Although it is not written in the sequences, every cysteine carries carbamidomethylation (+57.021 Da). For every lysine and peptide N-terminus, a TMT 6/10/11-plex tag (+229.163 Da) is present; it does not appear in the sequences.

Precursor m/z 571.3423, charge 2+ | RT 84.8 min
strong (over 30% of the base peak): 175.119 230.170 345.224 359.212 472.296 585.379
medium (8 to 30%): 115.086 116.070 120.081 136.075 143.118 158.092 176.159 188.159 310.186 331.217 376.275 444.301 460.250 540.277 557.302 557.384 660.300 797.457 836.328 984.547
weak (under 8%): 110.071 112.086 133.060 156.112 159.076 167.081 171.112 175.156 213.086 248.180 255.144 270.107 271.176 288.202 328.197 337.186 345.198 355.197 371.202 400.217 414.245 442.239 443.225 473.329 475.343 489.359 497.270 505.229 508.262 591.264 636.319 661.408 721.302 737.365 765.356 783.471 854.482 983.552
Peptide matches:
1) IELPDGLR 0.40
2) IELPDLGR 0.35
Two adjacent residues could be the other way round.
Measured neutral mass: 1140.670 Da
What each peak is (top candidate): 175.119: y1, 288.202: y2, 345.224: y3, 460.250: y4, 557.302: y5, 400.217: y7^2, 472.296: b2, 585.379: b3, 797.457: b5, 854.482: b6, 158.092: y1-17, 271.176: y2-17, 328.197: y3-17, 442.239: y4-18, 443.225: y4-17, 540.277: y5-17, 444.301: a2, 557.384: a3, 143.118: internal GL-28, 171.112: internal GL, 213.086: internal PD, 270.107: internal PDG, 112.086: imm. R-17, 230.170: intact tag

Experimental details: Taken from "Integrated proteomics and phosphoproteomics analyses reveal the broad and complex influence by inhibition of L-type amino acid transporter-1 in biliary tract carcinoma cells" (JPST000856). This one is from Homo sapiens. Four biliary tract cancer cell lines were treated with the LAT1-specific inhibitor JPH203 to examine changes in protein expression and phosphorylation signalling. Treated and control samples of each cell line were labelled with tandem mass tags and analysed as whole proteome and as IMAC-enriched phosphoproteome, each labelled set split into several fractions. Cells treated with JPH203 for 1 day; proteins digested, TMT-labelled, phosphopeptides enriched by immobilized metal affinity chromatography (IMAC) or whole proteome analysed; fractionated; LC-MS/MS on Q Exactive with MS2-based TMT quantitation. Recorded for this sample: strain: KKU-213; material: biliary tract cancer cells; extract: whole proteome. Digestion: trypsin. The instrument in this experiment was Q Exactive.